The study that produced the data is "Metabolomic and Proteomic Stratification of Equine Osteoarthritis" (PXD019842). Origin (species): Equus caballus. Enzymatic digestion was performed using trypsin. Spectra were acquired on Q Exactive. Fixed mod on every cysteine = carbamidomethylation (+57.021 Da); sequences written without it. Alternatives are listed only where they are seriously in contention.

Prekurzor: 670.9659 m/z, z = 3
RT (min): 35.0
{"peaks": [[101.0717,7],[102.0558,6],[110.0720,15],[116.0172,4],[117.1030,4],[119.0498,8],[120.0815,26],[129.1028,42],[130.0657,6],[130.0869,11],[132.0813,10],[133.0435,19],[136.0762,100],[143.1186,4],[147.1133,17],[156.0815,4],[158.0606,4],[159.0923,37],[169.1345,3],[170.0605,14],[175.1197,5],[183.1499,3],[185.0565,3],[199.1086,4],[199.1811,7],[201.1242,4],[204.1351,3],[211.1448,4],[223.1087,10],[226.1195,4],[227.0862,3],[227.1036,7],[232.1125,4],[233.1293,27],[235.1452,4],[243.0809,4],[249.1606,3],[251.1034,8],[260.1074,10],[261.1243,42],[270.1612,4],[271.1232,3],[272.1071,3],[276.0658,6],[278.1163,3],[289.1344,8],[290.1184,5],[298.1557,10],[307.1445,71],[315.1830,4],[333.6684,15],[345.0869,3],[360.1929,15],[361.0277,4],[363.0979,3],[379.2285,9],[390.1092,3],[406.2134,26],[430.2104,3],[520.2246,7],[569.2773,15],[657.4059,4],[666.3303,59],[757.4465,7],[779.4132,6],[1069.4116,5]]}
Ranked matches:
1. WKDYNCDSYLPYVCK (prob. 99%)
Precursor error: +5.3 ppm | Matched intensity: 75% | Cleavages seen: 9 of 14 | Residues whose order the peaks leave open: W1-K2, Y4-S8
What each peak is:
147.11 y1
307.14 y2
406.21 y3
569.28 y4
666.33 y5
333.67 y5++
779.41 y6
315.18 b2
430.21 b3
1069.41 b8
129.10 y1-H2O
130.09 y1-NH3
289.13 y2-H2O
290.12 y2-NH3
298.16 b2-NH3
183.15 int LP-CO
211.14 int LP
223.11 int SY-CO
232.11 int VC-CO
233.13 int PY-CO
251.10 int SY
260.11 int VC
261.12 int PY
276.07 int CD
278.12 int YN
345.09 int CDS-H2O
360.19 int PYV
363.10 int CDS
390.11 int NCD
520.22 int PYVC
133.04 Imm-C(cam)
136.08 Imm-Y
159.09 Imm-W